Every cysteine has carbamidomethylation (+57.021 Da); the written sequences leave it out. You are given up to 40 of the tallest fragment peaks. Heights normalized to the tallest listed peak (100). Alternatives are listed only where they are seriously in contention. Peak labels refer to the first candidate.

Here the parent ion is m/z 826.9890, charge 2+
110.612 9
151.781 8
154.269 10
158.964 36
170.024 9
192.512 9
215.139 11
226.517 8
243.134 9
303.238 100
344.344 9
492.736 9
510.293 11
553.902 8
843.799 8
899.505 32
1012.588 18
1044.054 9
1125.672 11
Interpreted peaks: 215.139 a2 | 243.134 b2 | 510.293 b5-H2O | 899.505 y10 | 1012.588 y11 | 1125.672 y12
Best match: ELITALIANGAAGLVAR, probability 0.90
PTMs: none; Molecular formula: C73H129N21O22; Monoisotopic mass: 1651.9621 Da; Matched intensity: 28%; Bond coverage: 4 of 16; Protein match: Slr1275 protein (slr1275, P74187); Residues whose order the peaks leave open: E1-L2, I3-A5, A8-R17

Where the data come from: Species sampled: Synechocystis sp. PCC 6803. The sample: strain: FLAG-ChlG/ΔchlG/ΔhliC; genotype: FLAG-tagged ChlG, chlG deletion, hliC knockout; material: thylakoid membranes; treatment: high light (300 µmol photons m-2 s-1); time: 2 h high light; medium: BG11; extract: anti-FLAG pulldown of FLAG-ChlG complexes. Digested with trypsin. Spectra were acquired on Q Exactive HF.